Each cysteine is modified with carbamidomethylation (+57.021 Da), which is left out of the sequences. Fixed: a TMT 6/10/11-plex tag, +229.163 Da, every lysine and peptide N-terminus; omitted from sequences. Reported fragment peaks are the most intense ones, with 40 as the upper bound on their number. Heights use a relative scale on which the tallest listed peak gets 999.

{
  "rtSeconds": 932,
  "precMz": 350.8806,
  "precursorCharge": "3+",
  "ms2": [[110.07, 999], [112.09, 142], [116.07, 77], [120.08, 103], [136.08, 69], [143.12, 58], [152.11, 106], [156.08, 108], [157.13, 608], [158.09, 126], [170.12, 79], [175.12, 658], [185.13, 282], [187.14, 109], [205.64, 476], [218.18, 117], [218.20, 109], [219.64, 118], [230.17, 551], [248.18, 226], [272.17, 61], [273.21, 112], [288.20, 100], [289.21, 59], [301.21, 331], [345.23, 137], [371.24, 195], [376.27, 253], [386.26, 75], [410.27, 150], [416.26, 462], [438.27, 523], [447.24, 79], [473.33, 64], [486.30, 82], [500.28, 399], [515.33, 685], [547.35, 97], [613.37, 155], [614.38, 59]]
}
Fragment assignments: 175.12 is y1; 272.17 is y2; 613.37 is y5; 438.27 is b2; 219.64 is b2(2+); 158.09 is y1-NH3; 410.27 is a2; 110.07 is H immonium; 112.09 is R-NH3 immonium; 230.17 is intact tag
Proposed sequence: HAVELPR
Probability correct: 0.75
Precursor neutral mass: 1049.620 Da

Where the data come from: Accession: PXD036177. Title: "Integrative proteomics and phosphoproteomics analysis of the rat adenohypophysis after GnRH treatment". Material from Rattus norvegicus was analysed. The sample: material: adenohypophysis; multiplexed conditions: negative control and GnRH (gonadorelin) treated. Digestion was done with trypsin. Instrument used: Q Exactive HF. Fragmentation used: HCD.